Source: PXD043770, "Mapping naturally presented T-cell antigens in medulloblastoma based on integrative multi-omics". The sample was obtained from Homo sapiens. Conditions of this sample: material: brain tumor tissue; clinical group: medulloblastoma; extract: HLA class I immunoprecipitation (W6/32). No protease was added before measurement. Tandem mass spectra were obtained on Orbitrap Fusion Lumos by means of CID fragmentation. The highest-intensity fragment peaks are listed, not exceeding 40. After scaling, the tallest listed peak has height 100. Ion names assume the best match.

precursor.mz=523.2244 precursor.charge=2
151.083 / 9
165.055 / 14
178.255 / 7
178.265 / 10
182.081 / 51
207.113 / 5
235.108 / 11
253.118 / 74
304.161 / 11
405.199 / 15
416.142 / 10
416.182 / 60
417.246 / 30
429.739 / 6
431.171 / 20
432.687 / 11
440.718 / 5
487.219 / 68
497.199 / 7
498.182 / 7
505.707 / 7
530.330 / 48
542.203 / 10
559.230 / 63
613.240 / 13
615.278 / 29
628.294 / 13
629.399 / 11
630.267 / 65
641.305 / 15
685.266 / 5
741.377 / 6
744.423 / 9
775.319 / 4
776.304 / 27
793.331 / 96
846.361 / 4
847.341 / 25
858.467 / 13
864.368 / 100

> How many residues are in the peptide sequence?
9 residues.

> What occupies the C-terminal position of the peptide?
Tyrosine, symbol Y.

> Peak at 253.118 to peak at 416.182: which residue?
Here the gap is 163.064, a match for tyrosine (Y) with its residue mass of 163.063.

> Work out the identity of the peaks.
y1	182.081
y2	253.118
y3	416.182
y4	487.219
y5	615.278
b4	431.171
b5	559.230
b6	630.267
b7	793.331
b8	864.368
y2-H2O	235.108
b5-NH3	542.203
b6-NH3	613.240
b7-H2O	775.319
b7-NH3	776.304
b8-H2O	846.361
b8-NH3	847.341

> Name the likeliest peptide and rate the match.
GMNQQAYAY (0.99)
Further peaks fit a co-eluting peptide: DANDVILER (2+, m/z 522.77): y2 304.161, b4 416.142, y3 417.246, y4 530.330, b6 628.294, y5 629.399, b7 741.377, y6 744.423, y7 858.467